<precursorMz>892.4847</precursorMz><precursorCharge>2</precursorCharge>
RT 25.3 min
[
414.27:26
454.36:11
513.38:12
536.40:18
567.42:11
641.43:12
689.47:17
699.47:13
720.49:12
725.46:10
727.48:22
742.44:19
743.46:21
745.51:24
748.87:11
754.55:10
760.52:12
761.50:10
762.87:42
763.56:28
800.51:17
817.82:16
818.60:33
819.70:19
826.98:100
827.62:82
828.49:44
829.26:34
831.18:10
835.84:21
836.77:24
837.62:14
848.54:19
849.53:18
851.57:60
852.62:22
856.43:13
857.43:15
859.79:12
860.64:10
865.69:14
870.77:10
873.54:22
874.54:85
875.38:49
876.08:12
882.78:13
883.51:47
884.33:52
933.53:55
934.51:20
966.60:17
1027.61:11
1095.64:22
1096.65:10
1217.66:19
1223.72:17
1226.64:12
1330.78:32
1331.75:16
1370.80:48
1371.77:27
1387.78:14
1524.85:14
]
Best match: KGIDFKEDGNILGHKL
Chance of being right: 0.99
Other possibilities: -
Molecular formula: C80H130N22O24 | Calculated monoisotopic mass: 1782.9628 Da | Mass error: -4.5 ppm | Matched intensity: 47% | Backbone bonds with an ion: 11 of 15 | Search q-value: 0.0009 | Protein's organism: Aequorea victoria | Observed mass: 1782.955 Da | Order not shown by the fragments: K1-I3, G9-I11
Peaks accounted for:
b4+ 414.27
y4+ 454.36
y5+ 567.42
b6+ 689.47
y13++ 743.46
b14++ 762.87
b7-H2O+ 800.51
b7+ 818.60
b7+ 13C 819.70
b15++ 826.98
y8+ 851.57
y8+ 13C 852.62
p-H2O++ 883.51
b8+ 933.53
b8+ 13C 934.51
y9+ 966.60
y10+ 1095.64
y10+ 13C 1096.65
b11+ 1217.66
y11+ 1223.72
b12+ 1330.78
b12+ 13C 1331.75
y12+ 1370.80
y12+ 13C 1371.77
b13+ 1387.78
b14+ 1524.85

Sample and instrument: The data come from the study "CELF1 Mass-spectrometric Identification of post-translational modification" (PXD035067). Sample origin: Homo sapiens. Sample details: strain: MCF-10A; material: cells, GFP-CELF1 immunoprecipitate gel band; genotype: overexpression of GFP-tagged wild-type CELF1; extract: chymotrypsin digest. Cleaved with chymotrypsin. Acquired on Orbitrap Fusion Lumos with CID. Fragments were measured at unit resolution, so match them within 0.5 m/z.